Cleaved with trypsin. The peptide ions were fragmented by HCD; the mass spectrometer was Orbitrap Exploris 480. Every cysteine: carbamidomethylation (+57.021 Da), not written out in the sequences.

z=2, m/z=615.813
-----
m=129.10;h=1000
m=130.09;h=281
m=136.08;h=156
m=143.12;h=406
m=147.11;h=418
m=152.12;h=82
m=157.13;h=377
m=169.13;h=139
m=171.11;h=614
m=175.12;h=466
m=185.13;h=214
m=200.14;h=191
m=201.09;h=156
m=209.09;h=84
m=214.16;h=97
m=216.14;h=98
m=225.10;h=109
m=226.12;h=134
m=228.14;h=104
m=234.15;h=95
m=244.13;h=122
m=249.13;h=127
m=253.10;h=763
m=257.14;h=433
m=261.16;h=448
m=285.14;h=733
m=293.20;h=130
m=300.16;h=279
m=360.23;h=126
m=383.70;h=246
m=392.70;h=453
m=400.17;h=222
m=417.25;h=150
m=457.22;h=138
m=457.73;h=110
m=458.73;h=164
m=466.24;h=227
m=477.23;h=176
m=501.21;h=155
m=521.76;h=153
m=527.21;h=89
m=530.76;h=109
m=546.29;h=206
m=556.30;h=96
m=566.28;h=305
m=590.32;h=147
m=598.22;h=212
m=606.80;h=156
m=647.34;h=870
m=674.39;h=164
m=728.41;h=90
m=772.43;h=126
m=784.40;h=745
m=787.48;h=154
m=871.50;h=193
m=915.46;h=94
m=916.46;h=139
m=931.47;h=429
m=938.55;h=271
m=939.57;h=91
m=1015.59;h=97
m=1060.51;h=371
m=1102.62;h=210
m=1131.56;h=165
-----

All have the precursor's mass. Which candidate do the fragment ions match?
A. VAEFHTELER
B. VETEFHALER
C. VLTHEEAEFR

Candidate A, VAEFHTELER. Matching b and y ions: 14 for A, 4 for B and 3 for C.

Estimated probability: 99%
Fragment matches:
175.12 y1
417.25 y3
546.29 y4
647.34 y5
784.40 y6
392.70 y6++
931.47 y7
466.24 y7++
1060.51 y8
530.76 y8++
1131.56 y9
566.28 y9++
171.11 b2
300.16 b3
383.70 y6-H2O++
521.76 y8-H2O++
143.12 a2
201.09 int(AE)
257.14 int(FH-CO)
285.14 int(FH)
Further peaks fit a co-eluting peptide: KSEVITNVVNK [z=2] - y1 147.11, b2 216.14, y2 261.16, y3 360.23, y6 674.39, y7 787.48, b8 871.50, y9 1015.59, y10 1102.62